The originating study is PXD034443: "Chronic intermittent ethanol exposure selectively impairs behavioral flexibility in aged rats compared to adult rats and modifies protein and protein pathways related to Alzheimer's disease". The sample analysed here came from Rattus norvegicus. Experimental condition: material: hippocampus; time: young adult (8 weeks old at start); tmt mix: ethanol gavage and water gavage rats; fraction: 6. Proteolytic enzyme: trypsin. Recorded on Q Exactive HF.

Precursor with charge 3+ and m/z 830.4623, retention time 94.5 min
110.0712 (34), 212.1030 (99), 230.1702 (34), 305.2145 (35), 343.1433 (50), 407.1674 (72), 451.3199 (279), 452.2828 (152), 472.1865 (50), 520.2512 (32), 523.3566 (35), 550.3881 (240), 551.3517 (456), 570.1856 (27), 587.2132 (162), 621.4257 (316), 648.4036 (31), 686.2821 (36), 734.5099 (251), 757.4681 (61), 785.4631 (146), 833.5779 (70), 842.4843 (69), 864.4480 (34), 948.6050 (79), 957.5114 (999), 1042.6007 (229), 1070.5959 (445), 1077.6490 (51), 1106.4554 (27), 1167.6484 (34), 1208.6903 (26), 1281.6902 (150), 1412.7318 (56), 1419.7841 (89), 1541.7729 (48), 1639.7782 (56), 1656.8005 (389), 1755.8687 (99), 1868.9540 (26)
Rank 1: [TMTpro]-FVPHGDIPNMEDVLAVK[TMTpro]
Conf.: near certain
Calculated monoisotopic mass: 2488.3645 Da
Precursor mass error: +0.2 ppm
Observed mass: 2488.365 Da
Assigned peaks: 451.3199 is y1; 550.3881 is y2; 621.4257 is y3; 734.5099 is y4; 833.5779 is y5; 948.6050 is y6; 1077.6490 is y7; 1208.6903 is y8; 1419.7841 is y10; 452.2828 is b1; 551.3517 is b2; 648.4036 is b3; 785.4631 is b4; 842.4843 is b5; 957.5114 is b6; 1070.5959 is b7; 1167.6484 is b8; 1281.6902 is b9; 1412.7318 is b10; 1541.7729 is b11; 1656.8005 is b12; 1755.8687 is b13; 1868.9540 is b14; 1639.7782 is b12-NH3; 523.3566 is a2; 757.4681 is a4; 1042.6007 is a7; 212.1030 is int. PN; 343.1433 is int. PNM; 407.1674 is int. PHGD; 472.1865 is int. PNME; 520.2512 is int. PHGDI; 587.2132 is int. PNMED; 686.2821 is int. PNMEDV; 110.0712 is H immonium; 305.2145 is cleaved tag